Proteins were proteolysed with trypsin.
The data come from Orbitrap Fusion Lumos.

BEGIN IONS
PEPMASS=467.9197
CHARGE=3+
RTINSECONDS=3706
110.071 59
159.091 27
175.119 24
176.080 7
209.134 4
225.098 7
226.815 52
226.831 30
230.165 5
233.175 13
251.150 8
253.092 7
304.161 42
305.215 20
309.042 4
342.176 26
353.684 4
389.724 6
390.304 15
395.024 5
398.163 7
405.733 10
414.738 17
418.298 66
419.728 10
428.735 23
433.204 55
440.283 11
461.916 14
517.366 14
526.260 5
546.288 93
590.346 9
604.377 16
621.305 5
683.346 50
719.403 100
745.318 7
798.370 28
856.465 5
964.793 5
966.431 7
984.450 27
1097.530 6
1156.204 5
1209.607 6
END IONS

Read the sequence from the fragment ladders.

The neutral mass is 1400.737 Da for the 3+ precursor at m/z 467.9197.

Reading the y ions from the C-terminus, with water plus a proton (19.018) as the start:
y1 175.119: +156.101 = R
y2 304.161: +129.042 = E
y3 433.204: +129.043 = E
y4 546.288: +113.084 = L/I
y5 683.346: +137.058 = H
y6 798.370: +115.024 = D
y7 984.450: +186.080 = W
Beyond the last y ion, up to the whole peptide (MH+): 417.29 = L/I with the terminal +304.21

From a start of one proton (1.007), the b ions read from the N-terminal end:
b1 418.298: +417.291 = L/I with the terminal +304.21
b2 604.377: +186.079 = W
b3 719.403: +115.026 = D
b4 856.465: +137.062 = H

The peptide comes out as [TMTpro]-LWDHLEER, calculated mass 1400.737 Da. Note that the steps do not separate L from I.

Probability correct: 0.99
Explained peaks: b3 719.403 | y4 546.288 | b1 418.298 | immonium H 110.071 | y3 433.204 | y5 683.346 | y2 304.161 | y6 798.370 | y7 984.450 | immonium W 159.091 | y5++ 342.176 | y1 175.119 | b4++ 428.735 | tag ion 305.215 | b2 604.377 | a1 390.304 | precursor-H2O+++ 461.916 | b4-H2O++ 419.728 | int(HL) 251.150 | int(DH-CO) 225.098 | int(DH) 253.092 | b4 856.465